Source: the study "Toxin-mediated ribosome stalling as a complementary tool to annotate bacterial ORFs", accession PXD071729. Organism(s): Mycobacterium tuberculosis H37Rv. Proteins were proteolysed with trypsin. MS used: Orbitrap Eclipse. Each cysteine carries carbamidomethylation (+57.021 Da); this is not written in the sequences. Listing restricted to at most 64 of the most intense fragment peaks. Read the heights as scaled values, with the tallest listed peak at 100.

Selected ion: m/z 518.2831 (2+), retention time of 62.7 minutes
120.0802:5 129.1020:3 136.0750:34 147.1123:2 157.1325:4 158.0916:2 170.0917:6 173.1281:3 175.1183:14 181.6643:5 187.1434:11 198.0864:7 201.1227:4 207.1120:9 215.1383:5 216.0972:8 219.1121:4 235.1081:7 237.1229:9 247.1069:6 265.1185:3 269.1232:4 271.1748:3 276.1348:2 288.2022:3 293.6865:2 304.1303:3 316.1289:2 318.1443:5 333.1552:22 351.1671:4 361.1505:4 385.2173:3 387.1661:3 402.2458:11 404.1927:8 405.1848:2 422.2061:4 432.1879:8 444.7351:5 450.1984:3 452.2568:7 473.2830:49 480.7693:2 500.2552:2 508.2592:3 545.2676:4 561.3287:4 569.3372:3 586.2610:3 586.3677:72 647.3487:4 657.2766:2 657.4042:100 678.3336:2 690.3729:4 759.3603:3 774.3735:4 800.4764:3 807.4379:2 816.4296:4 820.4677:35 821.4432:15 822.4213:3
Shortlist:
#1 GGTYALANIR [confident, 99%]
Intensity explained: 71%
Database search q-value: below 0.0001
Protein's organism: Mycobacterium tuberculosis
Measured neutral mass: 1034.552 Da
Fragment matches: y1 (175.1183), y2 (288.2022), y3 (402.2458), y4 (473.2830), y5 (586.3677), y5(2+) (293.6865), y6 (657.4042), y7 (820.4677), b3 (216.0972), b5 (450.1984), y1-NH3 (158.0916), y2-NH3 (271.1748), y3-NH3 (385.2173), y5-NH3 (569.3372), y8-H2O(2+) (452.2568), y9-H2O(2+) (480.7693), b3-H2O (198.0864), b4-H2O (361.1505), b5-H2O (432.1879), b6-H2O (545.2676), a5 (422.2061), internal YA-CO (207.1120), internal YA (235.1081), internal TY-CO (237.1229), internal TY-H2O (247.1069), internal TY (265.1185), immonium Y (136.0750)